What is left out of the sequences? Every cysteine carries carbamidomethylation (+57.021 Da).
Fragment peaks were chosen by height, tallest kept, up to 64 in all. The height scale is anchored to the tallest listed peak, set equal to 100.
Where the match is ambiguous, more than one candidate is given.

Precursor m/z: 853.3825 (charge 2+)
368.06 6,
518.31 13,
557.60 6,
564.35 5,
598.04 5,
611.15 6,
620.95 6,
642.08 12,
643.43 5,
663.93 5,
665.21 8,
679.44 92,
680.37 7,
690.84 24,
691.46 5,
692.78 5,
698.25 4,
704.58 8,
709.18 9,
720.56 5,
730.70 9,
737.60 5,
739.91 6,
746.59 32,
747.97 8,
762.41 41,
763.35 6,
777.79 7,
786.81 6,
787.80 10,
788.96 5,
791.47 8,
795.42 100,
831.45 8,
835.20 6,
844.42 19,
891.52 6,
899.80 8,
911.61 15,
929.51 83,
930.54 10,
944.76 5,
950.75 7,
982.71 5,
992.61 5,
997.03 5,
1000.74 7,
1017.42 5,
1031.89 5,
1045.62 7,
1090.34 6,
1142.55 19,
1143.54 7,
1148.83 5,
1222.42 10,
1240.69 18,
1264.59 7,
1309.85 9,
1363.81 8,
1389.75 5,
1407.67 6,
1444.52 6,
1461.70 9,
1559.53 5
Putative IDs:
* GGLAS[Phospho]PTLS[Phospho]PFGGSGIK (confident, 99%)
Modified residues: phosphorylation on S5 and phosphorylation on S9; Theoretical neutral mass: 1704.7525 Da; Share of listed intensity explained: 52%; Cleavages seen: 8 of 16; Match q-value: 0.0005
Assignments: 368.06 (b5-H3PO4+), 518.31 (y6+), 620.95 (y12++), 665.21 (y7+), 679.44 (b8-H3PO4+), 680.37 (b8-H3PO4+ iso1), 690.84 (y14-H3PO4++), 704.58 (y13++), 739.91 (y14++), 762.41 (y8+), 763.35 (y8+ iso1), 831.45 (y9-H3PO4+), 844.42 (p-H2O++), 929.51 (y9+), 930.54 (y9+ iso1), 1045.62 (y11-H3PO4+), 1090.34 (b11-H3PO4+), 1142.55 (y12-H3PO4+), 1240.69 (y12+), 1309.85 (y13-H3PO4+), 1407.67 (y13+), 1461.70 (b16-H3PO4+), 1559.53 (b16+)

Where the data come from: Sample conditions: organism: Chlamydomonas reinhardtii; material: cells; genotype: tar1-1 mutant; medium: photoautotrophic, nitrogen-deficient, air with 5% CO2. Proteins were subjected to digestion with trypsin. Source instrument: LTQ Orbitrap. MS2 resolution: low (0.5 m/z tolerance).